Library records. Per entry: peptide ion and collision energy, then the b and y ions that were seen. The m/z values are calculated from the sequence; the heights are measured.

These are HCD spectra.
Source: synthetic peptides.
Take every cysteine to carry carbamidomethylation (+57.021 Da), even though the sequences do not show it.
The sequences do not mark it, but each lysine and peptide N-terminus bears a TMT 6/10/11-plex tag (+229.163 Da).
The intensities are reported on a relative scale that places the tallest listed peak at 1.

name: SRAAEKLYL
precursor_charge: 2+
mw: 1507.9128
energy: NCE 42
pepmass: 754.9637
mz_values: [295.1652, 317.2022, 473.3033, 544.3405, 551.3427, 607.8847, 615.3776, 689.4164, 744.4202, 765.5072, 894.5498, 965.5869, 1036.6240, 1192.7251]
intensity_values: [0.080, 0.160, 0.420, 0.120, 0.440, 0.280, 0.070, 0.220, 1.000, 0.210, 0.100, 0.100, 0.170, 0.160]
ann: ["y2+", "b1+", "b2+", "b3+", "b6++", "b7++", "b4+", "b8++", "b5+", "y4+", "y5+", "y6+", "y7+", "y8+"]

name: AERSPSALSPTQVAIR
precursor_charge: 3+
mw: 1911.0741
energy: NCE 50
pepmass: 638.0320
mz_values: [175.1190, 288.2030, 293.6791, 301.2073, 337.1952, 359.2401, 385.7216, 429.2375, 430.2499, 458.3085, 464.7561, 521.2982, 564.8141, 586.3671, 613.3406, 663.8644, 673.3831, 687.4148, 727.8937, 784.4676, 857.4678, 871.4996, 928.5049, 984.5837, 1041.5890, 1055.6207, 1128.6211, 1142.6528, 1239.7056, 1326.7375]
intensity_values: [1.000, 0.110, 0.310, 0.330, 0.070, 0.170, 0.010, 0.160, 0.400, 0.160, 0.300, 0.240, 0.350, 0.220, 0.080, 0.060, 0.040, 0.220, 0.030, 0.280, 0.090, 0.200, 0.160, 0.070, 0.050, 0.040, 0.080, 0.060, 0.070, 0.040]
ann: ["y1+", "y2+", "b3++", "b1+", "b4++", "y3+", "b5++", "b6++", "b2+", "y4+", "b7++", "b8++", "b9++", "y5+", "b10++", "b11++", "b4+", "y6+", "b12++", "y7+", "b6+", "y8+", "b7+", "y9+", "b8+", "y10+", "b9+", "y11+", "y12+", "y13+"]

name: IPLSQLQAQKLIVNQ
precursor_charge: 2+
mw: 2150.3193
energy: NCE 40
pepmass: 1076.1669
mz_values: [147.0764, 261.1194, 343.2543, 440.3070, 553.3911, 640.4232, 768.4817, 783.4926, 840.0346, 881.5658, 896.5767, 943.6138, 1009.6243, 1071.6724, 1080.6615, 1142.7095, 1208.7201]
intensity_values: [0.040, 0.040, 1.000, 0.070, 0.080, 0.060, 0.060, 0.110, 0.040, 0.040, 0.020, 0.030, 0.040, 0.020, 0.030, 0.020, 0.030]
ann: ["y1+", "y2+", "b1+", "b2+", "b3+", "b4+", "b5+", "b10++", "b11++", "b6+", "b12++", "y6+", "b7+", "y7+", "b8+", "y8+", "b9+"]

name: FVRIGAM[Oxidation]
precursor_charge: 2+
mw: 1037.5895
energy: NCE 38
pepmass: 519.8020
mz_values: [166.0532, 237.0903, 294.1118, 377.2386, 401.7605, 407.1959, 437.2790, 476.3070, 632.4081, 662.3654, 873.5508]
intensity_values: [1.000, 0.250, 0.094, 0.500, 0.328, 0.094, 0.531, 0.578, 0.094, 0.109, 0.078]
ann: ["y1+", "y2+", "y3+", "b1+", "b5++", "y4+", "b6++", "b2+", "b3+", "y6+", "b6+"]